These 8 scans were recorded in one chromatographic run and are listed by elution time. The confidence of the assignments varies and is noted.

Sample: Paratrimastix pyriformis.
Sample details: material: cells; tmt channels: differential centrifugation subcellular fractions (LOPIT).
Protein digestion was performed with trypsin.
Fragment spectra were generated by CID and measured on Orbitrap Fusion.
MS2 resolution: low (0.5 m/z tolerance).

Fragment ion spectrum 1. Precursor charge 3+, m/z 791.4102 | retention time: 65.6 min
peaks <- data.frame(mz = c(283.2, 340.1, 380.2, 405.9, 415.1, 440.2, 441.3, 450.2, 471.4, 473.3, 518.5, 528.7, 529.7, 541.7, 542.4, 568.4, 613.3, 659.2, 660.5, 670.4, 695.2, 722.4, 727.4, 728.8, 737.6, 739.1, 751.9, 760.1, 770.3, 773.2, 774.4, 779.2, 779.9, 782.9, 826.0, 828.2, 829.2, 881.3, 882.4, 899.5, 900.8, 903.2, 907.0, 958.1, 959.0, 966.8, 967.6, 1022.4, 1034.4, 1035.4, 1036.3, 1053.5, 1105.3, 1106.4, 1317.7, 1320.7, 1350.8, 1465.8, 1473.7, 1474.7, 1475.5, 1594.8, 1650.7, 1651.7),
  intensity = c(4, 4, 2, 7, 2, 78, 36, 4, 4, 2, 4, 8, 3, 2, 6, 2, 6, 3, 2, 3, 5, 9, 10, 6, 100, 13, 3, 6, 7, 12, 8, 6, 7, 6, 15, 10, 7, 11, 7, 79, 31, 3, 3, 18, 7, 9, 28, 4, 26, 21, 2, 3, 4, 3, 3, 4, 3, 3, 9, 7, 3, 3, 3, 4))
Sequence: [TMT6plex]-AAVAAGGTAPGPEADQGPGQPPAR
Confidence in the match: confident, 99%
Monoisotopic mass: 2371.2083 Da | Precursor mass error: +0.2 ppm
Labelled peaks: 440.2: y4 | 568.4: y5 | 722.4: y7 | 1022.4: y10 | 660.5: y13(2+) | 1473.7: y15 | 737.6: y15(2+) | 773.2: y16(2+) | 471.4: b3 | 542.4: b4 | 613.3: b5 | 670.4: b6 | 727.4: b7 | 899.5: b9 | 1053.5: b11 | 1350.8: b14 | 1465.8: b15 | 1650.7: b17 | 826.0: b17(2+) | 966.8: b20(2+) | 907.0: y20-H2O(2+) | 958.1: b20-H2O(2+) | 1474.7: y15 iso1

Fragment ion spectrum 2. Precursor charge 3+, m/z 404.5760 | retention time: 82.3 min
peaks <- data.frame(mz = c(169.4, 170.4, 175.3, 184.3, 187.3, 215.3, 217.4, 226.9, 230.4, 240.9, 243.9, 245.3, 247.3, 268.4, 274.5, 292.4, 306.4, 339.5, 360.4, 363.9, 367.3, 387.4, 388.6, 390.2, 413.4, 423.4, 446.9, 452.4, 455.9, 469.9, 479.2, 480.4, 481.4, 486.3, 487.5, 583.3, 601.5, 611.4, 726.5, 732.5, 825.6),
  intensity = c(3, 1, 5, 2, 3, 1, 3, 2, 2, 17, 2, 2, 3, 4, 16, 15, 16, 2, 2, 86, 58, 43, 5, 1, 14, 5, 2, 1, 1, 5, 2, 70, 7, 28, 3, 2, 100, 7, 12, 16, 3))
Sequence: [TMT6plex]-HLMDVLVR
Confidence in the match: confident, 99%
Monoisotopic mass: 1210.7059 Da | Precursor mass error: +0.2 ppm
Labelled peaks: 175.3: y1 | 387.4: y3 | 486.3: y4 | 243.9: y4(2+) | 601.5: y5 | 732.5: y6 | 423.4: y7(2+) | 367.3: b1 | 480.4: b2 | 240.9: b2(2+) | 611.4: b3 | 306.4: b3(2+) | 726.5: b4 | 363.9: b4(2+) | 825.6: b5 | 413.4: b5(2+) | 469.9: b6(2+) | 292.4: y5-H2O(2+) | 388.6: y3 iso1 | 481.4: b2 iso1 | 487.5: y4 iso1

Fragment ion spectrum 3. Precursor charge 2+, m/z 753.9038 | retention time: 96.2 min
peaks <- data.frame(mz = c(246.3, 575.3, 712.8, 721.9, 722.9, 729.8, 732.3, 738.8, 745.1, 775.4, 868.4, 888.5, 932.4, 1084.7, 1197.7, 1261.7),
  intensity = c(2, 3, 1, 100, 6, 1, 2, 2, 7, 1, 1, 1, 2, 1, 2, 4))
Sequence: [TMT6plex]-EM[Oxidation]IIAETVEAR
Confidence in the match: fairly confident, 90%
Monoisotopic mass: 1505.7962 Da | Precursor mass error: -2.1 ppm
Labelled peaks: 246.3: y2 | 575.3: y5 | 732.3: b4 | 1261.7: b9 | 745.1: prec-H2O(2+)

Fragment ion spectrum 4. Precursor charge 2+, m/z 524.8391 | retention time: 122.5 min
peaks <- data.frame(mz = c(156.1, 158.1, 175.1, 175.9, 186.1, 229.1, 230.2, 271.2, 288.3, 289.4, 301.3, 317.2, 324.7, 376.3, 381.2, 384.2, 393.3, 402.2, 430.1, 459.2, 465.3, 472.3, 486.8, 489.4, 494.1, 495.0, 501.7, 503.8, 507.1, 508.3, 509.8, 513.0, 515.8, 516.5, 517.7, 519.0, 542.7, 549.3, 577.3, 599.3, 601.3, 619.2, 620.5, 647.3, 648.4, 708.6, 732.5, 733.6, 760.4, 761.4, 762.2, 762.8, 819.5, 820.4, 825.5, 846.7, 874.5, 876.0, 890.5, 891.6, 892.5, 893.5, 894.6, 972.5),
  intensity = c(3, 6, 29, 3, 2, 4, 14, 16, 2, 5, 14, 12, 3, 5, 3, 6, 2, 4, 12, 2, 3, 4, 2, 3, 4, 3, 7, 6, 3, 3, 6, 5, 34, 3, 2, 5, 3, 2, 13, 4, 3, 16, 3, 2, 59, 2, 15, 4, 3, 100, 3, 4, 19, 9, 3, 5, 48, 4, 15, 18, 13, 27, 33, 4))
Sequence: [TMT6plex]-SIFALLR
Confidence in the match: confident, 99%
Monoisotopic mass: 1047.6644 Da | Precursor mass error: -0.7 ppm
Labelled peaks: 175.1: y1 | 288.3: y2 | 472.3: y4 | 619.2: y5 | 732.5: y6 | 317.2: b1 | 430.1: b2 | 577.3: b3 | 648.4: b4 | 761.4: b5 | 874.5: b6 | 158.1: y1-NH3 | 271.2: y2-NH3 | 601.3: y5-H2O | 402.2: a2 | 549.3: a3 | 515.8: prec-H2O(2+) | 733.6: y6 iso1

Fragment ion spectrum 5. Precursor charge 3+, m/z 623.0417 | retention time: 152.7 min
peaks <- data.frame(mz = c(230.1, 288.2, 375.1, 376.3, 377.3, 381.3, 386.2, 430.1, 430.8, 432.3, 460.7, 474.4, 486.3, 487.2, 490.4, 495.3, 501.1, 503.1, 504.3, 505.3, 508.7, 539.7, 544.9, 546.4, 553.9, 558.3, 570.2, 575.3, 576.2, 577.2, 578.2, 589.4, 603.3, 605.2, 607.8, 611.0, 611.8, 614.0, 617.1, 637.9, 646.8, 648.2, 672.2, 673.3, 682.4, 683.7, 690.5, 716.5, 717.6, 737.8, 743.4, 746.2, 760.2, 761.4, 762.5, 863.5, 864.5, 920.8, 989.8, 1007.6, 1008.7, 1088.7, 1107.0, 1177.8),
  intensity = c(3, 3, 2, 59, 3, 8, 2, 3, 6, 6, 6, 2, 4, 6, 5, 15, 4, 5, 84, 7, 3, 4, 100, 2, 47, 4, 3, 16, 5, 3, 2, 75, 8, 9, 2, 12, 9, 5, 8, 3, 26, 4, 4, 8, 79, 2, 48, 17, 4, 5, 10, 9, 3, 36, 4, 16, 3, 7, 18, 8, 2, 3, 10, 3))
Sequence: [TMT6plex]-IFILFGSVADAQK[TMT6plex]
Confidence in the match: confident, 99%
Monoisotopic mass: 1866.1021 Da | Precursor mass error: +0.6 ppm
Labelled peaks: 376.3: y1 | 504.3: y2 | 575.3: y3 | 288.2: y3(2+) | 690.5: y4 | 761.4: y5 | 381.3: y5(2+) | 430.8: y6(2+) | 474.4: y7(2+) | 490.4: b2 | 603.3: b3 | 716.5: b4 | 863.5: b5 | 1007.6: b7 | 553.9: b8(2+) | 1177.8: b9 | 589.4: b9(2+) | 646.8: b10(2+) | 682.4: b11(2+) | 746.2: b12(2+) | 486.3: y2-H2O | 558.3: y3-NH3 | 743.4: y5-H2O | 495.3: b7-H2O(2+) | 544.9: b8-H2O(2+) | 617.1: prec-H2O(3+) | 377.3: y1 iso1 | 505.3: y2 iso1 | 717.6: b4 iso1 | 762.5: y5 iso1 | 864.5: b5 iso1 | 1008.7: b7 iso1

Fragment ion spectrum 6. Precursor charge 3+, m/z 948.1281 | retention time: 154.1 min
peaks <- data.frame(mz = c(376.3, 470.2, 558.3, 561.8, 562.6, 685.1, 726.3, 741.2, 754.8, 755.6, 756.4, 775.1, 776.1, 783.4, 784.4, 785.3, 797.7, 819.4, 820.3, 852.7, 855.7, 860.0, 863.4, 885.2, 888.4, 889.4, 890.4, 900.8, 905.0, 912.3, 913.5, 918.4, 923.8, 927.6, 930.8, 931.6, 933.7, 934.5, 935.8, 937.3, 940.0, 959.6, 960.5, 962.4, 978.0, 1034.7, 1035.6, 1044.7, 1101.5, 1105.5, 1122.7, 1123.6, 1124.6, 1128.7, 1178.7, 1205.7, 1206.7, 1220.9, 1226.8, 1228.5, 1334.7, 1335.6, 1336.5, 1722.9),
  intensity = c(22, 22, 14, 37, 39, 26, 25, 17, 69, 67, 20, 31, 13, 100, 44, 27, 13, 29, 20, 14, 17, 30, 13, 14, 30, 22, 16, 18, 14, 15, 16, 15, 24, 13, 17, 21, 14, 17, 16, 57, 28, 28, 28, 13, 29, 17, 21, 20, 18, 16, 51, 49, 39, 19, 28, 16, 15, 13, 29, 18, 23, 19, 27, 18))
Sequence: [Acetyl]-ASTSVSEALADMEPSTTPLEPEPATLR
Confidence in the match: fairly confident, 90%
Monoisotopic mass: 2841.3590 Da | Precursor mass error: +1.2 ppm
Labelled peaks: 783.4: y7 | 912.3: y8 | 1122.7: y10 | 561.8: y10(2+) | 754.8: y14(2+) | 819.4: y15(2+) | 885.2: y16(2+) | 978.0: y18(2+) | 1034.7: y19(2+) | 775.1: b8 | 888.4: b9 | 959.6: b10 | 1105.5: y10-NH3 | 470.2: b5-H2O | 1205.7: y11-H2O or b12 | 1334.7: b13 or b26(2+) | 776.1: b8 iso1 | 784.4: y7 iso1 | 889.4: b9 iso1

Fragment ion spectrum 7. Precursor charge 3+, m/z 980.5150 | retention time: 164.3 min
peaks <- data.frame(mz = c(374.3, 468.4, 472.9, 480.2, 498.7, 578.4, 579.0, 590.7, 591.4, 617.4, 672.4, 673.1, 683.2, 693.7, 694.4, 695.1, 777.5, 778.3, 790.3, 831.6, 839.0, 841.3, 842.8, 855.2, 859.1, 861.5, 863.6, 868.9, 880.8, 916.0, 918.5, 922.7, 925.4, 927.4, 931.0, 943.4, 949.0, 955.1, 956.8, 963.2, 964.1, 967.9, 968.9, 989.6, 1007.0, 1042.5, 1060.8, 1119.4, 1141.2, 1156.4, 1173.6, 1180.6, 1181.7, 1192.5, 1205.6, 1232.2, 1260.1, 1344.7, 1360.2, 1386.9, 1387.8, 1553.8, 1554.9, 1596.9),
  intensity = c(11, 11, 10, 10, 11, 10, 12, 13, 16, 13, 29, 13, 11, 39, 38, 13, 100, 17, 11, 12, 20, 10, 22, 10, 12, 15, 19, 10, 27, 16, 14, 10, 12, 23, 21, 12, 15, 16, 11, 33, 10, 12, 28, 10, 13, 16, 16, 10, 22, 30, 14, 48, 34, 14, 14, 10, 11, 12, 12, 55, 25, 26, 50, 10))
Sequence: [TMT6plex]-IMLADGETINVPLYPM[Oxidation]PPYVSAFR
Confidence in the match: fairly confident, 90%
Monoisotopic mass: 2938.5176 Da | Precursor mass error: +1.9 ppm
Labelled peaks: 480.2: y4 | 1180.6: y10 | 672.4: y11(2+) | 1553.8: y13 | 777.5: y13(2+) | 1060.8: b8 | 1173.6: b9 | 1386.9: b11 | 1596.9: b13 | 880.8: b14(2+) | 918.5: y8-H2O | 1181.7: y10 iso1 | 1387.8: b11 iso1

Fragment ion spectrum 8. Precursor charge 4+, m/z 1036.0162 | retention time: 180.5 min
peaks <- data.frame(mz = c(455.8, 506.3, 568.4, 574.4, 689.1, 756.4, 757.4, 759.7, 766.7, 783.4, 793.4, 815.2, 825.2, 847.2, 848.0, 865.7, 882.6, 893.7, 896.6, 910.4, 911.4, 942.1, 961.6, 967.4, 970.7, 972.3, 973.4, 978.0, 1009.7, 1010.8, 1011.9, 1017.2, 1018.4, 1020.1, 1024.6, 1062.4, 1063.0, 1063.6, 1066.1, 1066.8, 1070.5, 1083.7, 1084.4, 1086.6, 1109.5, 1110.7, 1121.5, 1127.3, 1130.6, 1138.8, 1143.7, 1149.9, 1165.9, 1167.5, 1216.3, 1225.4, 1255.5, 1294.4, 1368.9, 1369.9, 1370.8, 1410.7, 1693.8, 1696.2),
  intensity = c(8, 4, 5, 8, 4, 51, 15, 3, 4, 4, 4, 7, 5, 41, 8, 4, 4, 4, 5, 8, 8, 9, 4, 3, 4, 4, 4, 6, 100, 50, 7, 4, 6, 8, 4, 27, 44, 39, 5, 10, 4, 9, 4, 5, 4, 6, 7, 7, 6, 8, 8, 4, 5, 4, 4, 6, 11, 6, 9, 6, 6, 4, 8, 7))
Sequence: [TMT6plex]-EGQLVPGPQDDPWYAQLPEVPPFFFM[Oxidation]PGGGAGIEPR
Confidence in the match: tentative, 60%
Labelled peaks: 847.2: y16(2+) | 1009.7: y19(2+) | 1066.1: y20(2+) | 942.1: b15(2+) | 1063.0: b17(2+) | 756.4: y8 or b5 | 910.4: y10 or b7